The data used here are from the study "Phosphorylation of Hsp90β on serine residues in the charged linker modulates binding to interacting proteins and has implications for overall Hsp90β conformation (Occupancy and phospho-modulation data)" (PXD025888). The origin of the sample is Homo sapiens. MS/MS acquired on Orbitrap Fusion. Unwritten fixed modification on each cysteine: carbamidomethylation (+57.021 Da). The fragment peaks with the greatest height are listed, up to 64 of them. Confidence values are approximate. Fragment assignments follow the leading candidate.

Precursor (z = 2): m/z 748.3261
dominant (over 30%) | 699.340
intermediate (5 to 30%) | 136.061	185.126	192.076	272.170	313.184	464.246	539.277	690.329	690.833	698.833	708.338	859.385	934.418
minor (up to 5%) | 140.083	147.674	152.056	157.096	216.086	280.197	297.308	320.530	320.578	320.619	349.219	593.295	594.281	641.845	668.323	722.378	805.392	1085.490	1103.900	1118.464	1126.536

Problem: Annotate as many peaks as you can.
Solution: 185.126 (y1 +R[Label:13C(6)15N(4)]) | 313.184 (y2 +Q) | 539.277 (y4 +PE) | 668.323 (y5 +E) | 805.392 (y6 +H) | 934.418 (y7 +E) | 280.197 (b2 +R[Label:13C(6)15N(4)]L) | 1118.464 (y9-98) | 349.219 (b3-98) | 464.246 (b4-98) | 593.295 (b5-98) | 859.385 (b7-98) | 1085.490 (b9-98) | 699.340 (prec-98^2)

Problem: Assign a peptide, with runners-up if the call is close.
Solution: R[Label:13C(6)15N(4)]LS[Phospho]DEHEPEQR[Label:13C(6)15N(4)] (high, 99%)

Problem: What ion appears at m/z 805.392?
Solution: The peak at m/z 805.392 belongs to y6, i.e. the last 6 residues (HEPEQR), charge 1+.